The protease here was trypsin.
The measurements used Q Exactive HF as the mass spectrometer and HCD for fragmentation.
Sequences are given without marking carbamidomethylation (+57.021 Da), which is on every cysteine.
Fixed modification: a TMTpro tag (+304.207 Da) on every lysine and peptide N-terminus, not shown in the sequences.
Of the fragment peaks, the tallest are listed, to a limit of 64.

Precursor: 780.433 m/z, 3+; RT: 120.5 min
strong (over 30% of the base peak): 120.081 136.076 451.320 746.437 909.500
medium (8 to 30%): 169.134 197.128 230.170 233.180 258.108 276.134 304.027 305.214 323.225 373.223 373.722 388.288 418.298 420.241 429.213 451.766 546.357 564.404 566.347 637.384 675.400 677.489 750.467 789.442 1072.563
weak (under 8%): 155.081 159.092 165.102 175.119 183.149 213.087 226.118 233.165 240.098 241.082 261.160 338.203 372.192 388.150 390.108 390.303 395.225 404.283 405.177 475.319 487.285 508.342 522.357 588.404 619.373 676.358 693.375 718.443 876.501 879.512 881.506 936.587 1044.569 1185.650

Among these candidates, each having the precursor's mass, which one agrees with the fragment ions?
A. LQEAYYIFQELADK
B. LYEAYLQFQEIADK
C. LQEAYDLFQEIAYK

A, that is, LQEAYYIFQELADK.

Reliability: 99%
What each peak is: 120.081 immonium F | 136.076 immonium Y | 233.165 internal IF-CO | 240.098 internal QE-H2O | 258.108 internal QE | 261.160 internal IF | 276.134 internal FQ | 305.214 cleaved tag | 390.303 a1 | 405.177 internal FQE | 418.298 b1 | 451.320 y1 | 546.357 b2 | 566.347 y2 | 619.373 y3-H2O | 637.384 y3 | 675.400 b3 | 718.443 a4 | 746.437 b4 | 750.467 y4 | 879.512 y5 | 881.506 a5 | 909.500 b5 | 1044.569 a6 | 1072.563 b6 | 1185.650 b7